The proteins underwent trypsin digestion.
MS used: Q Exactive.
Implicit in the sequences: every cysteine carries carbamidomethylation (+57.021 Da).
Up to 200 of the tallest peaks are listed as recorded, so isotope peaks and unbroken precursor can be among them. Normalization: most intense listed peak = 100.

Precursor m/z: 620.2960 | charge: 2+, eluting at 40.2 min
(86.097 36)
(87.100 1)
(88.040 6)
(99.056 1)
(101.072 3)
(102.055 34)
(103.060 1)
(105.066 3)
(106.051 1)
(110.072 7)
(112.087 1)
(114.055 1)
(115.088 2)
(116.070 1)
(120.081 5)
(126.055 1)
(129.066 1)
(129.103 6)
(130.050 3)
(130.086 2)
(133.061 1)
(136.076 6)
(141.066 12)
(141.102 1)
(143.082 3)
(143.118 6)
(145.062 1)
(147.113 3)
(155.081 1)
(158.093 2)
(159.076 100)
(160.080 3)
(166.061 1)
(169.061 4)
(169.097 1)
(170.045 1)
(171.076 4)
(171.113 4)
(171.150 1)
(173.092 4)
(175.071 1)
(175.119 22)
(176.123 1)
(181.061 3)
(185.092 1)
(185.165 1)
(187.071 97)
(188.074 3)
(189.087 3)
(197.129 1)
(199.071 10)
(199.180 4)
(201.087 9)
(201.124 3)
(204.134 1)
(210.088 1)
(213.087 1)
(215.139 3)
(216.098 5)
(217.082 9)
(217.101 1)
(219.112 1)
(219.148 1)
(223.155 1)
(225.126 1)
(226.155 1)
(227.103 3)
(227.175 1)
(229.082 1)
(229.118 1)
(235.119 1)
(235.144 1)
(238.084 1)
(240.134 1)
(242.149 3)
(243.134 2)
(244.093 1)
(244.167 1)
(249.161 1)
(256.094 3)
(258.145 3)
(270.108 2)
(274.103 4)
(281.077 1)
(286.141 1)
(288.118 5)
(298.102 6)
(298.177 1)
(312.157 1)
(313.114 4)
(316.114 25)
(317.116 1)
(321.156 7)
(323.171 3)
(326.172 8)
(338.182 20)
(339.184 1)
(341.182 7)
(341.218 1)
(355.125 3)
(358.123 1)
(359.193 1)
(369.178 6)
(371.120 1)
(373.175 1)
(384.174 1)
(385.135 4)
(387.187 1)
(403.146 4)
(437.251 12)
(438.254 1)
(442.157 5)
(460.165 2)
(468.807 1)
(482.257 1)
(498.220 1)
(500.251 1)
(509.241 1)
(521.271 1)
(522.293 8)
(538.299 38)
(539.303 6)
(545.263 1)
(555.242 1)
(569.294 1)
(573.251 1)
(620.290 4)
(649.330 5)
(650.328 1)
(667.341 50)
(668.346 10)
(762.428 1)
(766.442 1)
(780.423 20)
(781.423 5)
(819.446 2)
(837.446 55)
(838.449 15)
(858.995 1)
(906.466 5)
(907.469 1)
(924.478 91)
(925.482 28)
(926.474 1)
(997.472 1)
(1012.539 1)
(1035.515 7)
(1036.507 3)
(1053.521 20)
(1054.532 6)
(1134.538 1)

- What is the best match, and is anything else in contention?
  DAESGLETVYR
Estimated confidence: 99%

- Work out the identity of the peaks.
  159.076 = a(2), 187.071 = b(2), 924.478 = y(8), 837.446 = y(7), 667.341 = y(5), 538.299 = y(4), 86.097 = Imm-L/I, 102.055 = Imm-E, 925.482 = y(8) isotope, 316.114 = b(3), 175.119 = y(1), 780.423 = y(6), 1053.521 = y(9), 338.182 = y(2), 838.449 = y(7) isotope, 437.251 = y(3), 668.346 = y(5) isotope, 199.071 = ES-H2O internal, 217.082 = ES internal, 201.087 = AE internal, 1035.515 = y(9)-H2O, 321.156 = y(2)-NH3, 136.076 = Imm-Y, 539.303 = y(4) isotope, 1054.532 = y(9) isotope, 88.040 = a(1), 298.102 = b(3)-H2O, 143.118 = GL-CO internal, 781.423 = y(6) isotope, 288.118 = a(3), 649.330 = y(5)-H2O, 906.466 = y(8)-H2O, 442.157 = b(5)-H2O, 169.061 = b(2)-H2O, 403.146 = b(4), 171.113 = GL internal, 274.103 = ESG internal, 385.135 = b(4)-H2O, 173.092 = AE-CO internal, 160.080 = a(2) isotope, 256.094 = ESG-H2O internal, 215.139 = LE-CO internal, 188.074 = b(2) isotope, 201.124 = TV internal, 189.087 = ES-CO internal, 258.145 = SGL internal, 460.165 = b(5), 158.093 = y(1)-NH3, 243.134 = LE internal, 907.469 = y(8)-H2O isotope, 555.242 = b(6)-H2O, 387.187 = ESGL internal, 87.100 = Imm-L/I isotope, 573.251 = b(6), 317.116 = b(3) isotope, 339.184 = y(2) isotope, 240.134 = SGL-H2O internal, 145.062 = SG internal, 112.087 = Imm-R-NH3, 438.254 = y(3) isotope, 650.328 = y(5)-H2O isotope, 521.271 = y(4)-NH3, 176.123 = y(1) isotope, 225.126 = LE-H2O internal, 103.060 = Imm-E isotope

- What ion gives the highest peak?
  The m/z 159.076 peak is a(2), meaning the first 2 residues (DA), charge 1+, minus CO.